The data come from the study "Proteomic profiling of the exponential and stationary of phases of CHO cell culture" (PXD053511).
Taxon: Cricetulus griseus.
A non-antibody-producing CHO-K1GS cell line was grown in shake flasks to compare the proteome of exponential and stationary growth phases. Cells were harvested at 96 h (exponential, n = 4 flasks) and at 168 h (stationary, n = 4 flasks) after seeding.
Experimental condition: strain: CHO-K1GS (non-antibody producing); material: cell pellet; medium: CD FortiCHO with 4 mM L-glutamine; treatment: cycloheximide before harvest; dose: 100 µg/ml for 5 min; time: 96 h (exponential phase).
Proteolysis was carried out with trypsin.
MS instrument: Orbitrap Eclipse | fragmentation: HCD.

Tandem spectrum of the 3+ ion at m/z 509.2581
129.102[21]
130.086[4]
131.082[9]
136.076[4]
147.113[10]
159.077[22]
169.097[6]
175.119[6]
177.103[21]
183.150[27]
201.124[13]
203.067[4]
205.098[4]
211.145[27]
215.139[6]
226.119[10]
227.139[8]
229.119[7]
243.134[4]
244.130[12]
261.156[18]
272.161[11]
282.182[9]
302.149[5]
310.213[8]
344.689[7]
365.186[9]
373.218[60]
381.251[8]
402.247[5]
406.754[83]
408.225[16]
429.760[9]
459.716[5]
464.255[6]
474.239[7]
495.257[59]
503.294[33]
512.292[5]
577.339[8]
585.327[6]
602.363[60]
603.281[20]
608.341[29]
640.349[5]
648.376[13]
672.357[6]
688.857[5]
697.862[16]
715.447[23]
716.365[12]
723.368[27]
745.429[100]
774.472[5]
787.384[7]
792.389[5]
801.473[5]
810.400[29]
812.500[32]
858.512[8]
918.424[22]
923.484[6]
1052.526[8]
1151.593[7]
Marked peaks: y1 147.11 | y2 261.16 | y2 2+ 131.08 | y3 408.23 | y4 495.26 | y5 608.34 | y6 723.37 | y7 810.40 | y8 923.48 | y9 1052.53 | y10 1151.59 | y11 2+ 640.35 | y12 2+ 697.86 | b4 474.24 | b5 603.28 | b6 716.37 | b8 918.42 | b8 2+ 459.72 | y1-H2O 129.10 | y1-NH3 130.09 | y2-NH3 244.13 | y7-H2O 792.39 | y12-H2O 2+ 688.86
Top hit: MDKVELSDLSFNK - high
Error: +2.0 ppm | Bonds covered: 12 of 12 | Precursor neutral mass: 1524.752 Da
Probably mixed in: GFPLVTVQR (2+, m/z 508.80): y1 175.12 | b2 205.10 | b3 302.15 | y3 402.25 | y4 503.29 | y5 602.36 | y6 715.45 | y7 812.50